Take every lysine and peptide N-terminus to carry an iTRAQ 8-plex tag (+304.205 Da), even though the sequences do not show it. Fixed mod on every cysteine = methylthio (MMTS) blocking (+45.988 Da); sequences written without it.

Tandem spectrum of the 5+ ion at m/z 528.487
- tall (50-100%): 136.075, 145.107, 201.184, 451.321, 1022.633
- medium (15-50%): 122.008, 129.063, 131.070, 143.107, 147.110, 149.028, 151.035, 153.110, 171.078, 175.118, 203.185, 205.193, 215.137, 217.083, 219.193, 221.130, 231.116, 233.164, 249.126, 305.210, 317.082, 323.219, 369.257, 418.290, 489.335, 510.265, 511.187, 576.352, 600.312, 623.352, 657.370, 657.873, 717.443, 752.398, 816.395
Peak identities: 136.075 = Imm-Y; 305.210 = whole tag; 369.257 = b1²⁺; 451.321 = y1; 576.352 = b5²⁺; 600.312 = y2; 657.873 = b6²⁺; 816.395 = y4; 1022.633 = b4
Top candidate: KIGDEYFTFITDCK
Certainty: firm, 99%
Modified residues: only the fixed ones; Theoretical neutral mass: 2637.3951 Da; Intensity explained: 30%; Cleavages seen: 7 of 13; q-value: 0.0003; Taxon: Homo sapiens; Order taken from the database: I2-D4, F7-I10, T11-D12

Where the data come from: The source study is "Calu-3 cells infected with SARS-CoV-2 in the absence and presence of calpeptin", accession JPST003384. Sample from Homo sapiens. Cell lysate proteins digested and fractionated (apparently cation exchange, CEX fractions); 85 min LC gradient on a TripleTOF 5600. The sample: strain: Calu-3; material: cells. Proteolytic enzyme: trypsin. The measurements were made on TripleTOF 5600.